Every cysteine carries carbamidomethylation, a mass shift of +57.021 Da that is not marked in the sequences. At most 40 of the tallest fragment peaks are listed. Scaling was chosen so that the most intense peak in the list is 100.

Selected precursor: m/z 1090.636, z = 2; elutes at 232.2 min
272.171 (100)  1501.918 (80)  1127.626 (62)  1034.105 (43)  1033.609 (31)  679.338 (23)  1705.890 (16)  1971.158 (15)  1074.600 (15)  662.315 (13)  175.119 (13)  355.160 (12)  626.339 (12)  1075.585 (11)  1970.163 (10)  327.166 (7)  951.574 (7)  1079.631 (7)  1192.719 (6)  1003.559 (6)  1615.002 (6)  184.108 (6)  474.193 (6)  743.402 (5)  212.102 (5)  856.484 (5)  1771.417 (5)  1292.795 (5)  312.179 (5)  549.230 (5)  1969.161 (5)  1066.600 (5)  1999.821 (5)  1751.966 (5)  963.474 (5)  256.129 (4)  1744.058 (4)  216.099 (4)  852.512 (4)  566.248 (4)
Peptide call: NPPEQLPIVLQVLLSQVHR
Confidence in the match: confident, 99%
Lower-ranked matches: nothing close
PTMs: none
Elemental formula: C99H166N28O27
Matched intensity: 52%
Residues whose order the peaks leave open: P3-Q5, P7-V9, S15-V17
Assignments:
  175.119 y1
  184.108 a2
  212.102 b2
  312.179 y2
  355.160 int(PEQ)
  549.230 b5-NH3
  626.339 y5
  662.315 b6-NH3
  679.338 b6
  852.512 y7
  951.574 y8
  1033.609 y18++
  1034.105 y18++ 13C
  1079.631 y9
  1192.719 y10
  1501.918 y13
  1615.002 y14
  1969.161 y17
  1970.163 y17 13C
  1971.158 y17 13C2
Probable co-eluting peptide: SQSGNPVM[Oxidation]STVAFLASVVDPR, 2+, precursor 1089.55. Ions: b2 216.099, y2 272.171, b5 474.193, y7 743.402, y8 856.484, y9 1003.559, y10 1074.600

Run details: Taxon: Homo sapiens. The protease here was trypsin. Peptide fragmentation: HCD.